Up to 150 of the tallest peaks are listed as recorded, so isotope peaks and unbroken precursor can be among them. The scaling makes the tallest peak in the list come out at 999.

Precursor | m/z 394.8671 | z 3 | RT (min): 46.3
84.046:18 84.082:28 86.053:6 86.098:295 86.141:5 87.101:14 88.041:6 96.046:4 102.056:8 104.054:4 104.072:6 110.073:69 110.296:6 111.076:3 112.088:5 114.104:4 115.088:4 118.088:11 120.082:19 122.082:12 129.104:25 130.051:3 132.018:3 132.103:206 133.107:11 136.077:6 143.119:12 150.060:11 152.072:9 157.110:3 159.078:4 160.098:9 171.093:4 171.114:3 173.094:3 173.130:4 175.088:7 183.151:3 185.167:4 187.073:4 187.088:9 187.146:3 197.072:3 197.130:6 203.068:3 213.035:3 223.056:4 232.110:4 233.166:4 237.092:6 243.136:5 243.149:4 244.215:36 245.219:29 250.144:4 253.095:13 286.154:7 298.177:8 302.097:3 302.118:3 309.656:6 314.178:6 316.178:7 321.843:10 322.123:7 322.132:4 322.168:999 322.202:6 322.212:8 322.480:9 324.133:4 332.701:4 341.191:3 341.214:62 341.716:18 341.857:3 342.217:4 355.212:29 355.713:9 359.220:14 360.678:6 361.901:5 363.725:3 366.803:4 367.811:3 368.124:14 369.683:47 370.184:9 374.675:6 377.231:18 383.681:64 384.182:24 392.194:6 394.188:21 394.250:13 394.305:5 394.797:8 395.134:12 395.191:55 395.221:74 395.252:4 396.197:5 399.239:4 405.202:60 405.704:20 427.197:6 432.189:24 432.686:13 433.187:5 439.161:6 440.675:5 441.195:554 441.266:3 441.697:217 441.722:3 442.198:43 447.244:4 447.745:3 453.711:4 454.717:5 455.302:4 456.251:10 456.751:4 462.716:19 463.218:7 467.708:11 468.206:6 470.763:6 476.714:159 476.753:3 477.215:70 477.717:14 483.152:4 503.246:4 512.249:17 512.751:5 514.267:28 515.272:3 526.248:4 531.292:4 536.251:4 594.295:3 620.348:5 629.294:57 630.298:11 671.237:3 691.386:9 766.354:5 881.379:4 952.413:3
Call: REIDDHDAVL, probability 0.99
Precursor mass error: +10.0 ppm
Matched intensity: 50%
Backbone bonds with an ion: 8 of 9
Measured neutral mass: 1181.579 Da
Peak labels: immonium E-18 84.05, immonium L/I 86.10, immonium L/I isotope 87.10, immonium D 88.04, immonium E 102.06, immonium H 110.07, immonium H isotope 111.08, immonium R-17 112.09, y1 132.10, y1 isotope 133.11, int. AV-28 143.12, int. DA-28 159.08, int. AV 171.11, int. DA 187.07, int. EI 243.14, int. DH 253.10, b2 286.15, int. HDA 324.13, int. DDH 368.12, b6-18(2+) 374.68, b6(2+) 383.68, b6(2+) isotope 384.18, b3 399.24, b7-18(2+) 432.19, b7-18(2+) isotope 432.69, b7-18(2+) 2nd isotope 433.19, int. DHDA 439.16, b7(2+) 441.20, b7(2+) isotope 441.70, b7(2+) 2nd isotope 442.20, b8-18(2+) 467.71, b8-18(2+) isotope 468.21, b8(2+) 476.71, b8(2+) isotope 477.22, b8(2+) 2nd isotope 477.72, int. DDHD 483.15, b4 514.27, b4 isotope 515.27, b9(2+) 526.25, b5 629.29, b5 isotope 630.30, b6 766.35, b7 881.38, b8 952.41

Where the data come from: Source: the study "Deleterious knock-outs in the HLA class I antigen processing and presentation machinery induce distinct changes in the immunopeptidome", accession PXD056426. The analysed material came from Homo sapiens. Conditions of this sample: strain: HAP1; material: cultured cells; extract: HLA class I immunopeptides (W6/32 immunoprecipitation). No protease step here; the peptides were measured undigested. Mass spectrometer: Q Exactive HF. Fragmentation method: HCD.